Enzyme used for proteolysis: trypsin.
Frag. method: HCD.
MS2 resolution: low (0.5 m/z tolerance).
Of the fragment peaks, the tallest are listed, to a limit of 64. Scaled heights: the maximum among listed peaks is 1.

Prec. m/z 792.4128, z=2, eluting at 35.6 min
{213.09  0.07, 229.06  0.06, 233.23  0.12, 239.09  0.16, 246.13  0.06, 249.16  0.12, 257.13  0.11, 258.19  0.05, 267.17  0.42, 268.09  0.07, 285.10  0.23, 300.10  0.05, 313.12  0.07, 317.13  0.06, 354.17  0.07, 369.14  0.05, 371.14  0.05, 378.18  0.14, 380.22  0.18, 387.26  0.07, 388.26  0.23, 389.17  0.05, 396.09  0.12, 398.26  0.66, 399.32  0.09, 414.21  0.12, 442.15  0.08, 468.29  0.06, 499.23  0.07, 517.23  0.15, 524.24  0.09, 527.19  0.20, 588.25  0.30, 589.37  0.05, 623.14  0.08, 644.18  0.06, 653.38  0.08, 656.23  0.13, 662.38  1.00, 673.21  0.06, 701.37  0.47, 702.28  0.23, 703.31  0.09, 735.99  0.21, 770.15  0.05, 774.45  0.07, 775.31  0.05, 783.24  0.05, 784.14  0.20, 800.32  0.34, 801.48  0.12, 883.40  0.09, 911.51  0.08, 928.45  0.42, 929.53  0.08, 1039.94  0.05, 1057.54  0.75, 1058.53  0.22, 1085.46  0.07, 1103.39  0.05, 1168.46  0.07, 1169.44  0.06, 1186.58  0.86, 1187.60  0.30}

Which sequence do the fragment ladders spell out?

Precursor m/z 792.4128, charge 2+, neutral mass 1582.811 Da.

y series, C-terminal residue first, counted from water plus a proton (19.018):
y2 246.13: +227.11 = a gap consistent with A + R, or K/Q + V, or L/I + N
y3 317.13: +71.00 = A
y4 388.26: +71.13 = A
y5 517.23: +128.97 = E
y6 588.25: +71.02 = A
y7 701.37: +113.12 = L/I
y8 800.32: +98.95 = V
y9 928.45: +128.13 = K/Q
y10 1057.54: +129.09 = E
y11 1186.58: +129.04 = E
Delta (MH+ - last y): 397.24 = an unassigned stretch

b fragments, read from the N-terminus, starting with one proton (1.007):
b ion 398.26: +397.25 = an unassigned stretch
b ion 527.19: +128.93 = E
b ion 656.23: +129.04 = E
b ion 883.40: +227.17 = a gap consistent with A + R, or K/Q + V, or L/I + N

That gives [397.25]EE(K/Q)VLAEAA[227.11]; these steps do not settle the rest. L is written for L/I.

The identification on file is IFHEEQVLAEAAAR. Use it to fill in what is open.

397.25: IFH, 397.211 by calculation
227.11: AR, 227.138 by calculation
Its calculated mass is 1582.810 Da, and the precursor gives 1582.811.

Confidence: 0.99
Peaks accounted for: 246.13 [y2], 317.13 [y3], 388.26 [y4], 517.23 [y5], 588.25 [y6], 701.37 [y7], 800.32 [y8], 928.45 [y9], 1057.54 [y10], 1186.58 [y11], 662.38 [y12 2+], 735.99 [y13 2+], 398.26 [b3], 527.19 [b4], 656.23 [b5], 883.40 [b7], 442.15 [b7 2+], 229.06 [y2-NH3], 300.10 [y3-NH3], 371.14 [y4-NH3], 911.51 [y9-NH3], 380.22 [b3-H2O], 233.23 [a2], 389.17 [y4 M+1], 399.32 [b3 M+1], 589.37 [y6 M+1], 702.28 [y7 M+1], 801.48 [y8 M+1], 929.53 [y9 M+1], 1058.53 [y10 M+1], 1187.60 [y11 M+1]